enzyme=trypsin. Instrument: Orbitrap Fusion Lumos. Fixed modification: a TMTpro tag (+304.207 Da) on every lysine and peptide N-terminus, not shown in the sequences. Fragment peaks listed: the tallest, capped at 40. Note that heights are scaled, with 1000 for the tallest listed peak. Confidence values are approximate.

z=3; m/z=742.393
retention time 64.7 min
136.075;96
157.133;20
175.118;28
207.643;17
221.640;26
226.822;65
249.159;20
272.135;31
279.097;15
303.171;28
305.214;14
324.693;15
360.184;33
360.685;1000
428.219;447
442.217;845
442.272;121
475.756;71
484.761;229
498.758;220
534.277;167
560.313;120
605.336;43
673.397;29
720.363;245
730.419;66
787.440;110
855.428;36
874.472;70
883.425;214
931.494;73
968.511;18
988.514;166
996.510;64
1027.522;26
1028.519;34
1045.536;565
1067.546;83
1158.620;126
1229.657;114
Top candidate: HYDYIAIGGGSGGIASINR
Posterior probability: 99%
Mods: only the fixed ones
Chemical formula: C92[13C]7H154N26[15N]2O30
Calculated mass: 2224.1561 Da
Matched intensity: 84%
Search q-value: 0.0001
Order taken from the database: A15-N18
Assigned peaks:
y1+: 175.118
y5+: 560.313
y6+: 673.397
y7+: 730.419
y8+: 787.440
y9+: 874.472
y10+: 931.494
y11+: 988.514
y12+: 1045.536
y13+: 1158.620
y14+: 1229.657
b1+: 442.272
b1++: 221.640
b2+: 605.336
b2++: 303.171
b3+: 720.363
b3++: 360.685
b4+: 883.425
b4++: 442.217
b5+: 996.510
b5++: 498.758
b6+: 1067.546
b6++: 534.277
y2-NH3+: 272.135
y12-H2O+: 1027.522
y12-NH3+: 1028.519
a4+: 855.428
a5+: 968.511
internal-YD: 279.097
immonium Y: 136.075
intact tag: 305.214